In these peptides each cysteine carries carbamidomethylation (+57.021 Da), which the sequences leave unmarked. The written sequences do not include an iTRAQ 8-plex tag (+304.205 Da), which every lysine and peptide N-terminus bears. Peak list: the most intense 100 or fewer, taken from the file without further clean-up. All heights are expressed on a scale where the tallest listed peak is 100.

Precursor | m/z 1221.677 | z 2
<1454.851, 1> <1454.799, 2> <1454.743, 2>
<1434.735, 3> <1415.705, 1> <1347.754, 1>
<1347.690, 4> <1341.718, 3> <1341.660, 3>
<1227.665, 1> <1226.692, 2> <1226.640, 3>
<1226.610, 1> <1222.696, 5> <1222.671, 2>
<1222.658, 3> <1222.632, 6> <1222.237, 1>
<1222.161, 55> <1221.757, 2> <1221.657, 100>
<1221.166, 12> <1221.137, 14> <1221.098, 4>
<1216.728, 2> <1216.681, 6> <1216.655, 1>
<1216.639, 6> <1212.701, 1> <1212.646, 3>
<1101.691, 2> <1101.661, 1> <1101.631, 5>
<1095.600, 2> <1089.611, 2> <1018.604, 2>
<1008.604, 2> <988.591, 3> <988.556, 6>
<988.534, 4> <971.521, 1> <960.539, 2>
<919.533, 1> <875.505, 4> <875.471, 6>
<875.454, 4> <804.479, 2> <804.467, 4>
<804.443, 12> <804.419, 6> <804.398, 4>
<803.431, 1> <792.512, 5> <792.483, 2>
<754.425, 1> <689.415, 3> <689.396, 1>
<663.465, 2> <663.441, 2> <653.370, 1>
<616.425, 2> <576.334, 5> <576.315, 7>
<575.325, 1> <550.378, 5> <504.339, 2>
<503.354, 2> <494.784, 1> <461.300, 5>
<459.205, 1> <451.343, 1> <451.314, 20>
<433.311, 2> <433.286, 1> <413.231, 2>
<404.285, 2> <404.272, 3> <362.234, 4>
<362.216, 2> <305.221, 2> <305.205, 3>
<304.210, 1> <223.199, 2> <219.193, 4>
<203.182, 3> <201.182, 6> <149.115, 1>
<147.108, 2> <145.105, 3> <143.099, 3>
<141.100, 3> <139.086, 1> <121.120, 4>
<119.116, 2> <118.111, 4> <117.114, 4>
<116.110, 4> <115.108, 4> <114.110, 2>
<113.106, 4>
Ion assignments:
mz,ion
451.314,y1 +K
550.378,y2 +V
663.465,y3 +L
792.512,y4 +E
1008.604,y6 +TD
1095.600,y7 +S
1226.640,y8 +M
1341.660,y9 +D
1454.799,y10 +L
362.234,b1 +G
461.300,b2 +V
576.334,b3 +D
689.415,b4 +L
804.443,b5 +D
875.471,b6 +A
988.556,b7 +L
1101.631,b8 +L
1216.681,b9 +D
1347.690,b10 +M
1434.735,b11 +S
433.311,a2
1212.646,prec-H2O^2+
1221.657,prec^2+
459.205,int(TDEL)
113.106,tag reporter
114.110,tag reporter
115.108,tag reporter
116.110,tag reporter
117.114,tag reporter
118.111,tag reporter
119.116,tag reporter
121.120,tag reporter
1222.161,prec^2+ 13C
1222.658,prec^2+ 13C2
Top candidate: GVDLDALLDMSTDELVK
How sure: confident
Monoisotopic mass: 2441.3185 Da; Explained intensity: 63%; Bonds covered: 15 of 16; Residues the ladder does not order: T12-D13

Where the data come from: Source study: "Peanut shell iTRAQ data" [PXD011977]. The sample was obtained from Arachis hypogaea. Recorded for this sample: run type: fraction series; material: shell; extract: high-pH reversed-phase peptide fraction; itraq channels: mixed treatment conditions. Protein digestion was performed with trypsin. Instrument used: TripleTOF 5600.